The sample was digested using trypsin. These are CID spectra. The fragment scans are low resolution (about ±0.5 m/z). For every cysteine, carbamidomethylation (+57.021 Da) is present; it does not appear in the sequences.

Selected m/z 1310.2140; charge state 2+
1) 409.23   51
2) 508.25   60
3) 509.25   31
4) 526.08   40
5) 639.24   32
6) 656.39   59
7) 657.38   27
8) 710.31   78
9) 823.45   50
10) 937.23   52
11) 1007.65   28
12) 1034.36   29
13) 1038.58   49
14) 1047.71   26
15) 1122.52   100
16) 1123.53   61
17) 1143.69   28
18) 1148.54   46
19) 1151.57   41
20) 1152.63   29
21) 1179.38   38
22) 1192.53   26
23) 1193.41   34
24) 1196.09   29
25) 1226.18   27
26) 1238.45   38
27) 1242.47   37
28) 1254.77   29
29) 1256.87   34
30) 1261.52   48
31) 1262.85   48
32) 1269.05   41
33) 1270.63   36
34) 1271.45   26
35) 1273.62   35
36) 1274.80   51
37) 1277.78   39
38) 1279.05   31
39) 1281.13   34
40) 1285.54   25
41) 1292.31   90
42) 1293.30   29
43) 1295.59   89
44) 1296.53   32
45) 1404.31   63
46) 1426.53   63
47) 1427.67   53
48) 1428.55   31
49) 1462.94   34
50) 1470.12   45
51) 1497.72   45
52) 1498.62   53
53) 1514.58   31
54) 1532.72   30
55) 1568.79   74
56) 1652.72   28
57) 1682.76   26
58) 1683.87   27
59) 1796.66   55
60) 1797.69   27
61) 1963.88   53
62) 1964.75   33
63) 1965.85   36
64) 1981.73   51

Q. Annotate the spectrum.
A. 656.39 is y(6); 1038.58 is y(10); 1151.57 is y(11); 1238.45 is y(12); 1295.59 is y(13); 1426.53 is y(14); 1497.72 is y(15); 1568.79 is y(16); 1796.66 is y(18); 1047.71 is y(21)²⁺; 1254.77 is y(25)²⁺; 526.08 is b(5); 639.24 is b(6); 710.31 is b(7); 823.45 is b(8); 1122.52 is b(11); 1193.41 is b(12); 1963.88 is b(20); 508.25 is b(5)-H2O; 1034.36 is b(10)-NH3; 937.23 is y(9) or b(9); 1682.76 is y(17) or b(17); 657.38 is y(6) iso1; 1123.53 is b(11) iso1; 1152.63 is y(11) iso1; 1296.53 is y(13) iso1; 1427.67 is y(14) iso1; 1797.69 is y(18) iso1; 1964.75 is b(20) iso1

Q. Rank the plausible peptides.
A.
1) [Gln->pyro-Glu]-QTITVLALNNAAMGSLTSGHPLSVIK, 99%

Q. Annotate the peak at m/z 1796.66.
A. mz=1796.66; ion=y(18); description=the last 18 residues (NNAAMGSLTSGHPLSVIK), charge 1+

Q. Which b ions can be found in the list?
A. b5, b6, b7, b8, b11, b12 and b20.

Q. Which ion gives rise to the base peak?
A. The ion b(11) accounts for m/z 1122.52: the first 11 residues (QTITVLALNNA), charge 1+.